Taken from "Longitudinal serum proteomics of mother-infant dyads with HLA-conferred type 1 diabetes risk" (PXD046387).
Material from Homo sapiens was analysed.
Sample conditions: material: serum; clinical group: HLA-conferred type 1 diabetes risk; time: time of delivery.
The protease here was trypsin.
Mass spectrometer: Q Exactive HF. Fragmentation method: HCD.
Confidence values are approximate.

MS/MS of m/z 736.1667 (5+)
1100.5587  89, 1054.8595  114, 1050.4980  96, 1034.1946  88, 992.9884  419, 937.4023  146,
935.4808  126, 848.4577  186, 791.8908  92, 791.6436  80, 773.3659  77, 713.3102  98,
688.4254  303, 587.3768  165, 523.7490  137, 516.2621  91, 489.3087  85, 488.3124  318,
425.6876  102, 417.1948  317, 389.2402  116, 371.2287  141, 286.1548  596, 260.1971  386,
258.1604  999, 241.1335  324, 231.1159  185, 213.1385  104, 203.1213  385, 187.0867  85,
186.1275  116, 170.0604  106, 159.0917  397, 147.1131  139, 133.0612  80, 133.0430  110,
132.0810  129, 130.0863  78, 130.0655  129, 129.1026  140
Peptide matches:
#1 WVMVPMM(ox)SLHHLTIPYFRDEELSC(cam)TVVELK - 0.45
#2 WVMVPM(ox)MSLHHLTIPYFRDEELSC(cam)TVVELK - 0.45
Same sequence; the site is what is uncertain.
Protein match: Alpha-1-antichymotrypsin (SERPINA3, P01011)
Protein positions: 238-267
Assignments for the leading candidate: 129.1026 [y1-H2O]; 130.0863 [y1-NH3]; 133.0430 [immonium C(cam)]; 147.1131 [y1]; 159.0917 [immonium W]; 203.1213 [int(VM-CO)]; 231.1159 [int(VM)]; 258.1604 [a2]; 260.1971 [y2]; 286.1548 [b2]; 371.2287 [y3-H2O]; 389.2402 [y3]; 417.1948 [b3]; 488.3124 [y4]; 516.2621 [b4]; 587.3768 [y5]; 688.4254 [y6]; 713.3102 [int(PMM(ox)SLH)]; 848.4577 [y7]; 935.4808 [y8]; 992.9884 [y16++]